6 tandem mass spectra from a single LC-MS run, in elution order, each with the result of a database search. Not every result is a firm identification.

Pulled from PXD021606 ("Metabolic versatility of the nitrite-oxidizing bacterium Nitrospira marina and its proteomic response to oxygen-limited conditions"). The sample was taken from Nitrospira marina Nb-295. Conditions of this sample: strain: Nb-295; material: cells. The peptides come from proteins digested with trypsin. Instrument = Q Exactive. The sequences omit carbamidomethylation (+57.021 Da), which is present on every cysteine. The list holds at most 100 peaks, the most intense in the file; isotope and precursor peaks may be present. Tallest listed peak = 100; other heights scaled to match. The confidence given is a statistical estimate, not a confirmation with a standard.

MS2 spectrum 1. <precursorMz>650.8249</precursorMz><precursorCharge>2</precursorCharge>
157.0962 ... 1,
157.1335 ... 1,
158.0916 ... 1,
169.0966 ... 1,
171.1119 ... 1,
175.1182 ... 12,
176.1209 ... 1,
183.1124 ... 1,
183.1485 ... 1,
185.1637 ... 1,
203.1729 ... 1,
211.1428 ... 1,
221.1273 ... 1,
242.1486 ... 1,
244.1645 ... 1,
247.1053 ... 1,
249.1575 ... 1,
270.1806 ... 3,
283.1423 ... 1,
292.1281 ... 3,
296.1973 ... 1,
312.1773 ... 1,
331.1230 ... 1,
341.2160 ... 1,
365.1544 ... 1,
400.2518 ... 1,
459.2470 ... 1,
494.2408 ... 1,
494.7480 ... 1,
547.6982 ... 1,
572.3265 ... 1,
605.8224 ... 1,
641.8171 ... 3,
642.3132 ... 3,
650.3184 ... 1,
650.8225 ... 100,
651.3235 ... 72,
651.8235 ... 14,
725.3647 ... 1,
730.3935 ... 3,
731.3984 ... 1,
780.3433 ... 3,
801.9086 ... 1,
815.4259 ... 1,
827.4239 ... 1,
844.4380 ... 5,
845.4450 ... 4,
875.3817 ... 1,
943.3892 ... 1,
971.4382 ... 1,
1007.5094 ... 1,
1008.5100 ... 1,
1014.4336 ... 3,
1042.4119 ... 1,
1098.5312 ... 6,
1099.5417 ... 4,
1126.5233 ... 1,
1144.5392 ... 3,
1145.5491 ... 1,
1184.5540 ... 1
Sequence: SGFYNGTIFHR isolated at M+2 (prob. 0.90)
Molecular formula: C60H83N17O16; Observed mass: 1299.635 Da (M+2 peak)
Assigned peaks: y1+ at 175.1182; y7+ at 844.4380; y7+ M+1 at 845.4450; b3+ at 292.1281; y6+ at 730.3935; y6+ M+1 at 731.3984; y1-NH3+ at 158.0916; y8+ at 1007.5094; y8+ M+1 at 1008.5100; y7-NH3+ at 827.4239; y4+ at 572.3265; y2+ at 312.1773; y3+ at 459.2470; y1+ M+1 at 176.1209

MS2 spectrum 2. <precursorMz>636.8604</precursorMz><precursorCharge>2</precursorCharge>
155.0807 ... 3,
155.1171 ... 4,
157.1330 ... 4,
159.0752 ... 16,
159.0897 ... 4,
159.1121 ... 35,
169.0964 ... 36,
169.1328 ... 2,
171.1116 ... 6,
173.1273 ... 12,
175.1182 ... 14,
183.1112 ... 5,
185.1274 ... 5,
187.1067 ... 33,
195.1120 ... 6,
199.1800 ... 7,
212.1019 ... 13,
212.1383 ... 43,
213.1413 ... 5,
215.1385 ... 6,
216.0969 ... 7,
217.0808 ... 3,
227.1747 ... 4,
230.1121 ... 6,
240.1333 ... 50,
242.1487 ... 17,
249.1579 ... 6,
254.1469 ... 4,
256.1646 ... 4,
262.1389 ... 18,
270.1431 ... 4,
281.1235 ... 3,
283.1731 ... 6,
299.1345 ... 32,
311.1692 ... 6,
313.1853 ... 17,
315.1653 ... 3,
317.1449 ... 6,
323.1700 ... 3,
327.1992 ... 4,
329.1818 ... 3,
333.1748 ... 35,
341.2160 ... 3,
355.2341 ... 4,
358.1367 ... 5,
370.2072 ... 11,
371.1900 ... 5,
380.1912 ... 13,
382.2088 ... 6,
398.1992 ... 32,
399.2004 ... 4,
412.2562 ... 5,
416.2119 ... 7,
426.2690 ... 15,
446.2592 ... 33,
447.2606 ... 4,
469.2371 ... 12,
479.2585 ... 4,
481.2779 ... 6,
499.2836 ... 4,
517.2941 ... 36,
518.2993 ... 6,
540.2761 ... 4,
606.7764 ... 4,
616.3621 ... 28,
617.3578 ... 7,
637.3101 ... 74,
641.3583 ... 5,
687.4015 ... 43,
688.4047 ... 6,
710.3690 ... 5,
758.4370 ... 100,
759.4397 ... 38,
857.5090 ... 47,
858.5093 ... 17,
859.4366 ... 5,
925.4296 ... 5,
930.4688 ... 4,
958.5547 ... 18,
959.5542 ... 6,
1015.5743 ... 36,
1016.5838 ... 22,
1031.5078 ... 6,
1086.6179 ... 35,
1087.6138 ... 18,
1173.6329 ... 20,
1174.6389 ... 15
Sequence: no peptide assigned
Observed mass: 1271.706 Da

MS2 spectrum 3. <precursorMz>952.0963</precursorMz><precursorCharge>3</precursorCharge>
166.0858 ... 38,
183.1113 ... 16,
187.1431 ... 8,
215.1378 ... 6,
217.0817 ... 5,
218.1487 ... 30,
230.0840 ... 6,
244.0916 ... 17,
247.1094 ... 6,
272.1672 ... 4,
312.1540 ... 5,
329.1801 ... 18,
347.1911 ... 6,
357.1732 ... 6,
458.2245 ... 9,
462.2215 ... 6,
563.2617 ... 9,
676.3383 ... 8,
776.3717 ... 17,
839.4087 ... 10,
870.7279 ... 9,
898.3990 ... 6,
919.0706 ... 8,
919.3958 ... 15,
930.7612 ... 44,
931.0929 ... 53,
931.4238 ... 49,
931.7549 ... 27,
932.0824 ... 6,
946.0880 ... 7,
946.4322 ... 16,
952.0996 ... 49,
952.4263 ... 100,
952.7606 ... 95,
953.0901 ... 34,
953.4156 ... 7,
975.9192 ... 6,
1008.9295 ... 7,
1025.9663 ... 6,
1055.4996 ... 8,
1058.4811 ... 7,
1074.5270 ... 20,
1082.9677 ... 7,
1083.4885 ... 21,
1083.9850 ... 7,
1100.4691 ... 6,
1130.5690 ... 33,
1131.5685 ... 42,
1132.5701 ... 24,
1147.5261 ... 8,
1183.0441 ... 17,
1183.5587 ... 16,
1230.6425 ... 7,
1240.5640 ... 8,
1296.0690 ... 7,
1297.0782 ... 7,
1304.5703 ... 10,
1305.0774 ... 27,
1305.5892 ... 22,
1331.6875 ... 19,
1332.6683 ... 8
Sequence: VM[Oxidation]EDAKNVEN[Deamidated]DRYAFSEYISEEAK (prob. 0.50); VM[Oxidation]EDAKN[Deamidated]VENDRYAFSEYISEEAK (prob. 0.25)
Positional isomers that this scan does not fully resolve.
Observed mass: 2853.267 Da
Assigned peaks, taking the likeliest candidate: prec-CH4SO+++ M+1 at 931.0929; prec-CH4SO+++ M+2 at 931.4238; prec-CH4SO+++ at 930.7612; y2+ at 218.1487; prec-CH4SO+++ M+3 at 931.7549; y22++ M+1 at 1305.0774; y22++ M+2 at 1305.5892; b10-CH4SO+ at 1083.4885; y3-H2O+ at 329.1801; b2-CH4SO+ at 183.1113; prec-NH3+++ at 946.4322; y7+ at 839.4087; y22++ at 1304.5703; y4-H2O+ at 458.2245; y5+ at 563.2617; y23+++ at 919.0706; y9+ at 1055.4996; y6+ at 676.3383; y18++ at 1082.9677; prec-H2O+++ at 946.0880; y22-NH3++ at 1296.0690; y17++ at 1025.9663; b2+ at 247.1094; y3+ at 347.1911; b3-CH4SO+ at 312.1540

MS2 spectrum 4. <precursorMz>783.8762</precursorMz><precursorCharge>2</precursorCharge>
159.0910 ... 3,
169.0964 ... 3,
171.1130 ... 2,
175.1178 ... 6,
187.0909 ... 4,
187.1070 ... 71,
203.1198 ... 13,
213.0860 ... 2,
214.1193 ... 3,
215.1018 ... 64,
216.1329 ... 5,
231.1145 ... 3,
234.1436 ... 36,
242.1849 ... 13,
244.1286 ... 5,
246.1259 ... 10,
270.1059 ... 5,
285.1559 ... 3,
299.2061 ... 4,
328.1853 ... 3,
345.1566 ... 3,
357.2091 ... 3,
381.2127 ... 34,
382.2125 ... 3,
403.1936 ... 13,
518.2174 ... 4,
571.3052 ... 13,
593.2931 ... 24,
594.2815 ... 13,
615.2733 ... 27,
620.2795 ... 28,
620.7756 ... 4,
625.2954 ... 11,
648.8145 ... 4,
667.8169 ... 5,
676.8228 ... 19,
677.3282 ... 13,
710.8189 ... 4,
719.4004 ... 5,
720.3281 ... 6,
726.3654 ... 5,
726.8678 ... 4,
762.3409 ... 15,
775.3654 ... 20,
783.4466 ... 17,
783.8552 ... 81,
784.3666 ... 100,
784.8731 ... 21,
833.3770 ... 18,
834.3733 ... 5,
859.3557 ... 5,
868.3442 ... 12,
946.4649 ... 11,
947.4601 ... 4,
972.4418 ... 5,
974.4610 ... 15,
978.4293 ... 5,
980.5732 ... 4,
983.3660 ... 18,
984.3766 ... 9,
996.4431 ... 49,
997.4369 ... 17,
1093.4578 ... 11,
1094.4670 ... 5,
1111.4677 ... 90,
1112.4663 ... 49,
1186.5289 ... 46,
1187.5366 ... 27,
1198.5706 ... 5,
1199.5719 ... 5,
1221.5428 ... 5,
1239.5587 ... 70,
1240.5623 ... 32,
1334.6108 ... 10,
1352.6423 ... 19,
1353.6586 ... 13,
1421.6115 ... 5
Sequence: DVIADYKFPDFSK + a sodium ion in place of a proton (+21.982 Da) (site open) (prob. 0.90)
Observed mass: 1565.738 Da
Assigned peaks: a2+ at 187.1070; y10+ at 1239.5587; b2+ at 215.1018; b10+ at 1186.5289; y2+ at 234.1436; y3+ at 381.2127; y10+ M+1 at 1240.5623; y10++ at 620.2795; b10+ M+1 at 1187.5366; y5+ at 615.2733; prec-NH3++ at 775.3654; y11+ at 1352.6423; y11++ at 676.8228; y6+ at 762.3409; y11++ M+1 at 677.3282; y11-H2O+ at 1334.6108; y2-H2O+ at 216.1329; y10-H2O+ at 1221.5428; y11-H2O++ at 667.8169; y12++ at 726.3654; y10++ M+1 at 620.7756; y12++ M+1 at 726.8678; y4+ at 518.2174; b12++ at 710.8189; y3+ M+1 at 382.2125; b3+ at 328.1853

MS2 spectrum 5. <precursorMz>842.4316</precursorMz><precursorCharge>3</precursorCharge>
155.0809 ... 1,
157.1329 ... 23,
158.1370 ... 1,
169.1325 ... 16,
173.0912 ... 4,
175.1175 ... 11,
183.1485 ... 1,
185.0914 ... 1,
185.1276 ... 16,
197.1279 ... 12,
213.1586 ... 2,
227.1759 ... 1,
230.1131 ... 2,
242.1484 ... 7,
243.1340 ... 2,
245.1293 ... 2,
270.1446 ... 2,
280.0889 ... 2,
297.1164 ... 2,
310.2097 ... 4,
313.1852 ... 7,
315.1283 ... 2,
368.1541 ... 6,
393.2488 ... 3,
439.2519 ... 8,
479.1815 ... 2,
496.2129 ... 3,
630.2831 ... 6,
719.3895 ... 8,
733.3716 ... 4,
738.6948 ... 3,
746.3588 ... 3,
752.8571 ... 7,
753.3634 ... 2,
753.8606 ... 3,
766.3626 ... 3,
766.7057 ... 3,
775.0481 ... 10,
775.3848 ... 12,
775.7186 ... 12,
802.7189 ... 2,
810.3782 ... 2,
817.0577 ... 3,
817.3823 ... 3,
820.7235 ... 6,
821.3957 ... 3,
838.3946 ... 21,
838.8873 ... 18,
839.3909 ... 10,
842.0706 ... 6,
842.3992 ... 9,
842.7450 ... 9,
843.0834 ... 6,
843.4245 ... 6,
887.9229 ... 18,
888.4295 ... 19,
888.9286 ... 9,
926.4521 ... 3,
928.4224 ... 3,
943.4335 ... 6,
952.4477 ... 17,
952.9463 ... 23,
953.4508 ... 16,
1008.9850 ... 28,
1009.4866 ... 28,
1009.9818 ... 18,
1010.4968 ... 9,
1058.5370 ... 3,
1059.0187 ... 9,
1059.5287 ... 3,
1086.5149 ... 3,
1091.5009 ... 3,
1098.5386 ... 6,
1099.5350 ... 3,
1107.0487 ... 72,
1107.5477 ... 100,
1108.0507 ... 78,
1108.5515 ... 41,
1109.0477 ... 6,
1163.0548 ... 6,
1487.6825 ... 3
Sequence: ALQPVIEVGNPLGEYPDRSWER (prob. 0.90)
Molecular formula: C113H173N31O35; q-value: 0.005; Observed mass: 2524.273 Da
Assigned peaks: y19++ M+1 at 1107.5477; y19++ M+2 at 1108.0507; y19++ at 1107.0487; y19++ M+3 at 1108.5515; y17++ at 1008.9850; y17++ M+1 at 1009.4866; y16++ M+1 at 952.9463; a2+ at 157.1329; y14++ at 838.3946; y15++ M+1 at 888.4295; y17++ M+2 at 1009.9818; y15++ at 887.9229; y16++ at 952.4477; int(PV-CO) at 169.1325; b2+ at 185.1276; y16++ M+2 at 953.4508; int(PV) at 197.1279; y1+ at 175.1175; y15++ M+2 at 888.9286; int(PVIE) at 439.2519; b3+ at 313.1852; y12++ at 752.8571; int(LQ) at 242.1484; y19-NH3++ at 1098.5386; y16-H2O++ at 943.4335; int(PVI) at 310.2097; y5+ at 733.3716; y12-NH3+ at 1487.6825; y12++ M+2 at 753.8606; y8-NH3+ at 1091.5009; y7-NH3+ at 928.4224; y12++ M+1 at 753.3634; int(VI) at 213.1586; int(IE) at 243.1340; a2+ M+1 at 158.1370

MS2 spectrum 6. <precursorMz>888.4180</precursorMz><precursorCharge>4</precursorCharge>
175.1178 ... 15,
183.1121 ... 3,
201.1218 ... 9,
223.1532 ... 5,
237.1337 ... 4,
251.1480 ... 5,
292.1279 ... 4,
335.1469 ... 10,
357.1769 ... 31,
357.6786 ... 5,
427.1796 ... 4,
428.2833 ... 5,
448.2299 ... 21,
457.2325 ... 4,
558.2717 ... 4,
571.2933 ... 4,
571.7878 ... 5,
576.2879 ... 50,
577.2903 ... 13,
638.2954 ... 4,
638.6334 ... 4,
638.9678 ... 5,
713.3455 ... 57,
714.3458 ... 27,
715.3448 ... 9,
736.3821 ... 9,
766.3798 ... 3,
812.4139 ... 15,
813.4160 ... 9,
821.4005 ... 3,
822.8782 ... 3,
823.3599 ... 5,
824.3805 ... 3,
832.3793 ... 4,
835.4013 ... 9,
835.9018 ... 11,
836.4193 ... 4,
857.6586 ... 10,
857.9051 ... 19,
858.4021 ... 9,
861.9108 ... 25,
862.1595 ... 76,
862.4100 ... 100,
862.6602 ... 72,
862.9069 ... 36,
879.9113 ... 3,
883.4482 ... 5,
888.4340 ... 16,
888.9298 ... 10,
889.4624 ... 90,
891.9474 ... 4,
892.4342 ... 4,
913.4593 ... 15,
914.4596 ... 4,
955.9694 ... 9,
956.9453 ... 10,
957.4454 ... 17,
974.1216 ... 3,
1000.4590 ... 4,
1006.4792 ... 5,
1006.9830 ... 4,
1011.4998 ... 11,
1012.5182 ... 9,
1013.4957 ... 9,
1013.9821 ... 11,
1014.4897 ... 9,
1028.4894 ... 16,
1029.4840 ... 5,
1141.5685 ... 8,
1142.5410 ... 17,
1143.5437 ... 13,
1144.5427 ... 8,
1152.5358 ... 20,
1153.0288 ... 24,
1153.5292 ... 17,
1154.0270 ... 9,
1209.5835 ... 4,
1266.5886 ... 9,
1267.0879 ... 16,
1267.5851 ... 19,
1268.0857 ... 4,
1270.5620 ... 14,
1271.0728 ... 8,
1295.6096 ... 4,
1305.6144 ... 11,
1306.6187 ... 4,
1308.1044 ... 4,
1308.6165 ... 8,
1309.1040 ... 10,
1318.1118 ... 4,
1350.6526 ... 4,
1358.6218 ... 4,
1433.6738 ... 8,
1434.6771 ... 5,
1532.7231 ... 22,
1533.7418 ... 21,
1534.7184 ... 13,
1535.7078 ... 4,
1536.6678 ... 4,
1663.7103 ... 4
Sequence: no reliable match
Observed mass: 3549.643 Da